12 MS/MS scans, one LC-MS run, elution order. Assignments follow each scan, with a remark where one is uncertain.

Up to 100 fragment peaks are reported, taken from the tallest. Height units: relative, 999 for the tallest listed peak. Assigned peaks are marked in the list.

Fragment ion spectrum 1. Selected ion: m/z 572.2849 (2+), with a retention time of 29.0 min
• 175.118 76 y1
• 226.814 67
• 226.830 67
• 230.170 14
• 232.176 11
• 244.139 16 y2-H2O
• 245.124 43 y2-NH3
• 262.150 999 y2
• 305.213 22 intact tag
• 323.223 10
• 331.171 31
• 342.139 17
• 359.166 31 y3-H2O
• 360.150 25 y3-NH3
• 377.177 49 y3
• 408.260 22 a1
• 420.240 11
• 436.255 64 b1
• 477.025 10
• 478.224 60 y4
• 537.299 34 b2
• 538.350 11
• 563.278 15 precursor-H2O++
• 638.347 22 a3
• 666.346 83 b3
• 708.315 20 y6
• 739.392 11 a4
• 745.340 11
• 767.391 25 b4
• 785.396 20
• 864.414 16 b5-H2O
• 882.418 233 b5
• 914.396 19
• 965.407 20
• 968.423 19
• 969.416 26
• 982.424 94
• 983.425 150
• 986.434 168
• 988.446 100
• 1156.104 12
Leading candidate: [+304.2071]-MTETN[+0.9840]SR (confidence 99%)
Modified residues: a TMTpro tag on the N-terminus and deamidation on N5; Bond coverage: 6 of 6; Residues the ladder does not order: none

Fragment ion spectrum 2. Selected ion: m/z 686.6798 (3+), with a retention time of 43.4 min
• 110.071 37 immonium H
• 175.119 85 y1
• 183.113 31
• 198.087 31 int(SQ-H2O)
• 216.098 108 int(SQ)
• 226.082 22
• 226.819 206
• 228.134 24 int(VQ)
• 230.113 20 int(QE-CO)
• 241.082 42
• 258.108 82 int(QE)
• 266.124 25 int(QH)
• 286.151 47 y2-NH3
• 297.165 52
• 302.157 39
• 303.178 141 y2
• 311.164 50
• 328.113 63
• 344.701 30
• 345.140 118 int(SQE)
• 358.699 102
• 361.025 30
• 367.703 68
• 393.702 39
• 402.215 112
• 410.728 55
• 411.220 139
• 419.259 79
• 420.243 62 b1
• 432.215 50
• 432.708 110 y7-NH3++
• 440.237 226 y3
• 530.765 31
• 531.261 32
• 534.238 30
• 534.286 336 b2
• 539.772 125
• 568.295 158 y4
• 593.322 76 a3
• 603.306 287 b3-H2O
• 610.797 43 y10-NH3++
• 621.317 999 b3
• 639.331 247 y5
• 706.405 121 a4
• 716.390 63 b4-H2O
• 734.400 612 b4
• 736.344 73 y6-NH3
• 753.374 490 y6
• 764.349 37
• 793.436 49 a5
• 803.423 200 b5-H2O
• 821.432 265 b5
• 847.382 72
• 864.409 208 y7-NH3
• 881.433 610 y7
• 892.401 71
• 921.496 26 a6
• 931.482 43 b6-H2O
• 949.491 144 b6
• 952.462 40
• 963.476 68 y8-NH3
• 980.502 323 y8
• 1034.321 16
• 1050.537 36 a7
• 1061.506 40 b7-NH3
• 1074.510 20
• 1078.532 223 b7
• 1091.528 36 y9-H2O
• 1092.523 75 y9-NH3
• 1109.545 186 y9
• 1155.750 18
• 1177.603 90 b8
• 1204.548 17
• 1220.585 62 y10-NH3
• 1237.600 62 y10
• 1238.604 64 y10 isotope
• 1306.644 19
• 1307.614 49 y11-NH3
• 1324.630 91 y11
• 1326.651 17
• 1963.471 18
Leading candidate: [+304.2071]-N[+0.9840]NSLSQEVQNAQHQR (confidence 60%) or [+304.2071]-NN[+0.9840]SLSQEVQNAQHQR (confidence 40%)
The site of the modification is ambiguous.

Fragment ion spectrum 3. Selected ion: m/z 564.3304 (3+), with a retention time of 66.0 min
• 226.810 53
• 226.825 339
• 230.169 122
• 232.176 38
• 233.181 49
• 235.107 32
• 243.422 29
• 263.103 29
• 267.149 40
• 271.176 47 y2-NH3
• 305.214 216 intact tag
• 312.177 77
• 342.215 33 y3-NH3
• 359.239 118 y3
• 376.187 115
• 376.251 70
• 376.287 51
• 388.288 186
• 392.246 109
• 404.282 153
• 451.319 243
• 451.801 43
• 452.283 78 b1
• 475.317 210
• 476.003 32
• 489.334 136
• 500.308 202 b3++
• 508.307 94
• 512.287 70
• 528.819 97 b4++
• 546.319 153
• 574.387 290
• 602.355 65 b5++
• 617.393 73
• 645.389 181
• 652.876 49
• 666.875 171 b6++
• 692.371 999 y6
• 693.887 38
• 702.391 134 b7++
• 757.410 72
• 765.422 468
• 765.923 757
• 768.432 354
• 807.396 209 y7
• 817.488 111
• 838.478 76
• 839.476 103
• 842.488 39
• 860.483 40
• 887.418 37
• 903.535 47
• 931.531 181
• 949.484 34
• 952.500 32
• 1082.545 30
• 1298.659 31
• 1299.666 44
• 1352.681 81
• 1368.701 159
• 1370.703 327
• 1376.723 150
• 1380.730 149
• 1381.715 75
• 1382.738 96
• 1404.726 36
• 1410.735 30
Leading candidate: [+304.2071]-FK[+304.2071]N[+0.9840]GFEALR (confidence 99%)
Modified residues: a TMTpro tag on the N-terminus, a TMTpro tag on K2 and deamidation on N3; Bond coverage: 7 of 8; Residues the ladder does not order: L8-R9

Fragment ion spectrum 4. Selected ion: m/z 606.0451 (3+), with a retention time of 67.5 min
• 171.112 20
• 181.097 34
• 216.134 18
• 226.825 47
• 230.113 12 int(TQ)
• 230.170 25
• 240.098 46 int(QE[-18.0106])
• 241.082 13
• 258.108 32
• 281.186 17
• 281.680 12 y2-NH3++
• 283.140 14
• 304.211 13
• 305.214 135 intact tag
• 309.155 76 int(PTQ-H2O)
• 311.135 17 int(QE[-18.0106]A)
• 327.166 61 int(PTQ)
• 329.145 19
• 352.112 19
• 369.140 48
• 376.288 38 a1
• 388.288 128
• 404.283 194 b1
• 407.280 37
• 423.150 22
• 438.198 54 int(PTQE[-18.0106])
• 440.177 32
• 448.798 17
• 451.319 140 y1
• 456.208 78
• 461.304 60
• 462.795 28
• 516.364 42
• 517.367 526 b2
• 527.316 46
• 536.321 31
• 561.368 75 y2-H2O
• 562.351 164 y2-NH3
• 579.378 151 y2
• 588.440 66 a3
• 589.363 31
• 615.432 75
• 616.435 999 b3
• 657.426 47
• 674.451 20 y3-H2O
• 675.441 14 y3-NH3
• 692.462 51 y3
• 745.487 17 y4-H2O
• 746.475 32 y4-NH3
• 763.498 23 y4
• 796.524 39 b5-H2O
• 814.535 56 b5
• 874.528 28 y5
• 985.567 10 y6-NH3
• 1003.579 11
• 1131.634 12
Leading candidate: [+304.2071]-VLVPTQE[-18.0106]AIQK[+304.2071] (confidence 55%) or [+304.2071]-VLVPT[-18.0106]QEAIQK[+304.2071] (confidence 25%)
The site of the modification is ambiguous.

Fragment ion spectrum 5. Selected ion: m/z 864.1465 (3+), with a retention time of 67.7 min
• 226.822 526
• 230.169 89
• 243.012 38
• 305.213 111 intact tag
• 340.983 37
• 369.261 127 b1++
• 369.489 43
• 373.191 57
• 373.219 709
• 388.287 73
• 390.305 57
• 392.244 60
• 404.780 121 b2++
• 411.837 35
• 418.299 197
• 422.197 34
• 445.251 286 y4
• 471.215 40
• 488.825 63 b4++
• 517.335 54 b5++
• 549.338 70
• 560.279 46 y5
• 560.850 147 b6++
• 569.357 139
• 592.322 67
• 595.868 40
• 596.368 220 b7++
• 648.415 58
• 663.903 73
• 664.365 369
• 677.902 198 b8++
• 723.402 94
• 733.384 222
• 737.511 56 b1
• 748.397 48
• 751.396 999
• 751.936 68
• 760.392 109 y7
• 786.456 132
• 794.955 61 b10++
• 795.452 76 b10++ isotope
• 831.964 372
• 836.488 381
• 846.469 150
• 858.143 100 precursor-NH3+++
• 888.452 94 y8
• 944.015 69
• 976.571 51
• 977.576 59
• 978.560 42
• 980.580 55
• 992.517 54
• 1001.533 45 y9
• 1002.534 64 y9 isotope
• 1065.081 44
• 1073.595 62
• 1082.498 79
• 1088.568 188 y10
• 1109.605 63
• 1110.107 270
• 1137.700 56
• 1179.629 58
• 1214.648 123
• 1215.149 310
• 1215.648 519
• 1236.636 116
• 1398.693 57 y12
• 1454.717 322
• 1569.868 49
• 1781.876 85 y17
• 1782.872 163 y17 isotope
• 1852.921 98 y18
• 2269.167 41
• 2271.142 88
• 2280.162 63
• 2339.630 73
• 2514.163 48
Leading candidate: [+304.2071]-K[+304.2071]APAGSAYFSLQTVDQAAR with an M+1 precursor (confidence 99%)
Modified residues: a TMTpro tag on the N-terminus and a TMTpro tag on K1; Bond coverage: 13 of 18; Residues the ladder does not order: P3-A4, T13-V14, Q16-R19

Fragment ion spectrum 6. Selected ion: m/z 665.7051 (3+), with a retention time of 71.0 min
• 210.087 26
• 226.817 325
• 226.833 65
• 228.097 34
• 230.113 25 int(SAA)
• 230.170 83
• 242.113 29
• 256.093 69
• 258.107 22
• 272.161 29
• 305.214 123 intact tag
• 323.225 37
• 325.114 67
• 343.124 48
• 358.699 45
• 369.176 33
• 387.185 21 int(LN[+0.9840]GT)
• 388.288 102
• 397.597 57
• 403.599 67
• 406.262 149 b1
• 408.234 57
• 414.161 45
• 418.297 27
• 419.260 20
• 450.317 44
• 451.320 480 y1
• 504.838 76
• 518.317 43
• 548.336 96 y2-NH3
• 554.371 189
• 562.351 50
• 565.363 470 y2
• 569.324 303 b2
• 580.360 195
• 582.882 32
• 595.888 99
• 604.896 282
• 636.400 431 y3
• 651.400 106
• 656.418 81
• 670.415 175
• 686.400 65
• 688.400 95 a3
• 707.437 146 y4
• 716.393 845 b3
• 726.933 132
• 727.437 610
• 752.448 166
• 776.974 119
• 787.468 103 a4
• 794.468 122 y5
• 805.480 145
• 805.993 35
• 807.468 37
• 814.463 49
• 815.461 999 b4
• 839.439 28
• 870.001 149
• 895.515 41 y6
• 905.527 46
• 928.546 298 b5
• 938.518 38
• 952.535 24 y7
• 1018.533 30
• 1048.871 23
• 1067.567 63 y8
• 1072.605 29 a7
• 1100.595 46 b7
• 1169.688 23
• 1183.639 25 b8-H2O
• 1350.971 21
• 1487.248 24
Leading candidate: [+304.2071]-TYFVLN[+0.9840]GTSAANK[+304.2071] (confidence 90%)
Modified residues: a TMTpro tag on the N-terminus, deamidation on N6 and a TMTpro tag on K13; Bond coverage: 12 of 12; Residues the ladder does not order: none

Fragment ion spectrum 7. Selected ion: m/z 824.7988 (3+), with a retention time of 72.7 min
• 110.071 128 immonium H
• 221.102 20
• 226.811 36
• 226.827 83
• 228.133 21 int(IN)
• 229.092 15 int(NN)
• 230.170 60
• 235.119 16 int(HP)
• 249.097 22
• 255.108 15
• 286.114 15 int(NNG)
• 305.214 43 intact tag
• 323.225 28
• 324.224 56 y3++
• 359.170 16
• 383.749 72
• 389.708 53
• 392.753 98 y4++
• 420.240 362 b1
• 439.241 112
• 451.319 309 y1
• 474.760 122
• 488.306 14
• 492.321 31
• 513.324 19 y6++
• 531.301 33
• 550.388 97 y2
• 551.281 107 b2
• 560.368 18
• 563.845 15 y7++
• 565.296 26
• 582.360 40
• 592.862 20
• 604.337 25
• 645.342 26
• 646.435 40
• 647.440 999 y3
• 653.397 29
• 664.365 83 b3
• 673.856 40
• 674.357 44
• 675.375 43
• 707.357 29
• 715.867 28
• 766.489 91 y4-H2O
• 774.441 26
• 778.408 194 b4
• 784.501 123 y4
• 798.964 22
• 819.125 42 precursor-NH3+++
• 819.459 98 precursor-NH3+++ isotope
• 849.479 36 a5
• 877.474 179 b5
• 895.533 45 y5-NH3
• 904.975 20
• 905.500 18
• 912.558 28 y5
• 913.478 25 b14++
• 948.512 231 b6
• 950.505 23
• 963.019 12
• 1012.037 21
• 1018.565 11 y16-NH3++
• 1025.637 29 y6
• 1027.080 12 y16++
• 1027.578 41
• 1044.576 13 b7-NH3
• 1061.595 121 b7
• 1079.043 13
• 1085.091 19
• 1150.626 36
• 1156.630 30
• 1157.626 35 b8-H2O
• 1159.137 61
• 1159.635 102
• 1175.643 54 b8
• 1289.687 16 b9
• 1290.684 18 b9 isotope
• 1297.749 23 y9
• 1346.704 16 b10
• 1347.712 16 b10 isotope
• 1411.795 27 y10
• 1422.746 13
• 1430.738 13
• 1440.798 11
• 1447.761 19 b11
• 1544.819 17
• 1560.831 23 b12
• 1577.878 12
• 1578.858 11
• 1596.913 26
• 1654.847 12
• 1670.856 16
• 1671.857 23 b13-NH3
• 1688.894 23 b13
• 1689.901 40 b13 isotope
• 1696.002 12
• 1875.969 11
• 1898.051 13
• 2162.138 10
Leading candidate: [+304.2071]-N[+0.9840]MINVALNNGTLQHPVK[+304.2071] (confidence 99%)
Modified residues: a TMTpro tag on the N-terminus, deamidation on N1 and a TMTpro tag on K17; Bond coverage: 16 of 16; Residues the ladder does not order: none

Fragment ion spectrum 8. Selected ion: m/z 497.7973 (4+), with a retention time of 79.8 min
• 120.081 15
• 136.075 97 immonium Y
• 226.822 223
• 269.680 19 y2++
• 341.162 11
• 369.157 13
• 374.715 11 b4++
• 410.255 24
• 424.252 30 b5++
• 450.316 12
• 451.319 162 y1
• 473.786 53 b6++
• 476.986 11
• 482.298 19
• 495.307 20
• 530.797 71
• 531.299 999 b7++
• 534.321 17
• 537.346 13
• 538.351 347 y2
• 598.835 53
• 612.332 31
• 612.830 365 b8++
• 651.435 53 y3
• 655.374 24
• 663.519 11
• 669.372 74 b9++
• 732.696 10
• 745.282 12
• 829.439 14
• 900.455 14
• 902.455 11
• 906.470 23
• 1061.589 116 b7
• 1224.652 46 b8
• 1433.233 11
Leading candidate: [+304.2071]-RAQ[+0.9840]SVVDYLISK[+304.2071] (confidence 95%)
Modified residues: a TMTpro tag on the N-terminus, deamidation on Q3 and a TMTpro tag on K12; Bond coverage: 8 of 11; Residues the ladder does not order: R1-S4

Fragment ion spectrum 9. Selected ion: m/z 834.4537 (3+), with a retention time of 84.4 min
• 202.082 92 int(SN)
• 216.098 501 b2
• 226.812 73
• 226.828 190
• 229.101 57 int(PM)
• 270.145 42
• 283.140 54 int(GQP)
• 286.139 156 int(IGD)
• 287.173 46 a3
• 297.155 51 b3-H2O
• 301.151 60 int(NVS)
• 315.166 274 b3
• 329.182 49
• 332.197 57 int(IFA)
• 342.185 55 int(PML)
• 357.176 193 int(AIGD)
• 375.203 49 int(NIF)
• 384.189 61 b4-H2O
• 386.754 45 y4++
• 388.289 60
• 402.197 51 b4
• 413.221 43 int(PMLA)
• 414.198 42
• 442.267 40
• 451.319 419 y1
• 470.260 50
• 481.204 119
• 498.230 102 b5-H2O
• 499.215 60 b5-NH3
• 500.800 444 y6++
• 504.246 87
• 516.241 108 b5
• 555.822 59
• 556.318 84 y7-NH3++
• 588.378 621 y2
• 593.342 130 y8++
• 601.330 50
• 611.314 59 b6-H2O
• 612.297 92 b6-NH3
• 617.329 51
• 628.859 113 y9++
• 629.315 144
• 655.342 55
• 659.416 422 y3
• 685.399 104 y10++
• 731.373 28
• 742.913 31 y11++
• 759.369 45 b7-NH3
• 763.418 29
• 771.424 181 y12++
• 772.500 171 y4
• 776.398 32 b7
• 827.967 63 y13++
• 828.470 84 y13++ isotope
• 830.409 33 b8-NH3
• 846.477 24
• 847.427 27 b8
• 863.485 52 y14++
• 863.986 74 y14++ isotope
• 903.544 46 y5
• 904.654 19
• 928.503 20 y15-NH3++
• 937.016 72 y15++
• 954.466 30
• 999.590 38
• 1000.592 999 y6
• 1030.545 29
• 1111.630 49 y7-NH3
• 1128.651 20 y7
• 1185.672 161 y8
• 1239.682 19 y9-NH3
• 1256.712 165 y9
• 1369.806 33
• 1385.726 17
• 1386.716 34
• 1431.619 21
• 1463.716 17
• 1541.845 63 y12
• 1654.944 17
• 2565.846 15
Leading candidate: TNVSNIFAIGDIAGQPMLAHK[+304.2071] (confidence 99%)
Modified residues: a TMTpro tag on K21; Bond coverage: 19 of 20; Residues the ladder does not order: T1-N2

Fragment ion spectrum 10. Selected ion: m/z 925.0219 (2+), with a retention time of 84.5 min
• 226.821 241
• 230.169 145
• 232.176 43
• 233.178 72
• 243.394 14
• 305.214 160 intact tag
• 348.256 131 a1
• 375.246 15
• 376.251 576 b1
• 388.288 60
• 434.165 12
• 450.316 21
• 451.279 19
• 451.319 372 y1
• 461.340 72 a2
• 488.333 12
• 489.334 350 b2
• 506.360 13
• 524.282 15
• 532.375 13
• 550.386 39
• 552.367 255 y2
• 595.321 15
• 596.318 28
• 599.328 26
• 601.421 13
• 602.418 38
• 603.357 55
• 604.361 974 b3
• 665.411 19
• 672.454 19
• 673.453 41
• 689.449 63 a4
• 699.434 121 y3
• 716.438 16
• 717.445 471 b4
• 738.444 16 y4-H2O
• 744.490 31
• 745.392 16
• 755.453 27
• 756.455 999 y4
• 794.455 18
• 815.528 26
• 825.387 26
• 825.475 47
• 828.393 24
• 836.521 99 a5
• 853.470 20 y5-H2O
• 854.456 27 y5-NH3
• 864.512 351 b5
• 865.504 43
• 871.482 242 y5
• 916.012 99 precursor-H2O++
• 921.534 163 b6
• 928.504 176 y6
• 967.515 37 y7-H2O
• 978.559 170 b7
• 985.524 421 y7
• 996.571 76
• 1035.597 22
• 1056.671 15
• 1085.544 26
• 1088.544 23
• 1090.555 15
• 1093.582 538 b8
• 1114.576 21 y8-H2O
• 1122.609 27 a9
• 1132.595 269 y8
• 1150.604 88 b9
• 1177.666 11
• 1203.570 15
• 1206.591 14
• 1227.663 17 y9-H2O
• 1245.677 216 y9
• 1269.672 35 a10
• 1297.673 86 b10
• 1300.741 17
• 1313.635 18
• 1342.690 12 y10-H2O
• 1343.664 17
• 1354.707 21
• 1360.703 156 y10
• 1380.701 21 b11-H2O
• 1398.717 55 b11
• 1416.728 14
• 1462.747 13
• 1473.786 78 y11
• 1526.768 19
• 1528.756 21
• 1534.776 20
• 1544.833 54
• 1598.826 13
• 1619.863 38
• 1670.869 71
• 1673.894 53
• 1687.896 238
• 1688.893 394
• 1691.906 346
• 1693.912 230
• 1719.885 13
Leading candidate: [+304.2071]-AIDLFGGN[+0.9840]GFTK[+304.2071] (confidence 99%)
Modified residues: a TMTpro tag on the N-terminus, deamidation on N8 and a TMTpro tag on K12; Bond coverage: 11 of 11; Residues the ladder does not order: none

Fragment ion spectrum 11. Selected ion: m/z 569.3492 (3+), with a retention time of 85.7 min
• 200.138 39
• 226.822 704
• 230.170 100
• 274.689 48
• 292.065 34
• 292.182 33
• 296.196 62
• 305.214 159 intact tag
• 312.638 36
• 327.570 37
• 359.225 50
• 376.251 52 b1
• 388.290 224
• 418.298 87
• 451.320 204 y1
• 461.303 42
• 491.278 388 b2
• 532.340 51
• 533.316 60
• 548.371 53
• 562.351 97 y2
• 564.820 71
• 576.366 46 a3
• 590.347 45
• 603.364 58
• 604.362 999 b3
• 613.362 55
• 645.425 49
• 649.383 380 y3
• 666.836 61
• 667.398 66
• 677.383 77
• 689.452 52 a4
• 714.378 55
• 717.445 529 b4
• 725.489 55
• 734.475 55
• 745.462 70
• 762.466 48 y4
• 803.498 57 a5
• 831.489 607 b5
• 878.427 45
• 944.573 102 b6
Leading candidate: [+304.2071]-ADLINLISE[-18.0106]K[+304.2071] (confidence 45%) or [+304.2071]-ADLINLIS[-18.0106]EK[+304.2071] (confidence 45%)
The site of the modification is ambiguous.

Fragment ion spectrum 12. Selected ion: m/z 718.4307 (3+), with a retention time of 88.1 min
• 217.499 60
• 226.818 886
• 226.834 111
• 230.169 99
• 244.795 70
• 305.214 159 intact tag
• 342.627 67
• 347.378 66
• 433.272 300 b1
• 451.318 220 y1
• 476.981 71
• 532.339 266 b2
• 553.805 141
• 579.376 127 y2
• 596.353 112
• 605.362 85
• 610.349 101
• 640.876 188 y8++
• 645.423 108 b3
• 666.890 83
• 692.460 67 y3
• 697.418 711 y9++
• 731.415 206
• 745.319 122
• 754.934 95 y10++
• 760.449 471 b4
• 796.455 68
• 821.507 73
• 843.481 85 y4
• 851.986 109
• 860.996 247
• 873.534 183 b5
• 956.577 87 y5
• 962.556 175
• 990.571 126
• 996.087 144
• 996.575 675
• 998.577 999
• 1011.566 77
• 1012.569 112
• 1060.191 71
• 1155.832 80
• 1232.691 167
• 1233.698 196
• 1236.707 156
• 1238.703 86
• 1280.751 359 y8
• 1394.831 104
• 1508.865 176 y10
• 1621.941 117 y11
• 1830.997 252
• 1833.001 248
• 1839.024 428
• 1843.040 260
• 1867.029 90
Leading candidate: [+304.2071]-QVIDIPNLIELQK[+304.2071] with a sodium ion in place of a proton (+21.982 Da) (unlocalised) (confidence 90%)

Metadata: Digestion: trypsin. Instrument of acquisition: Orbitrap Fusion Lumos.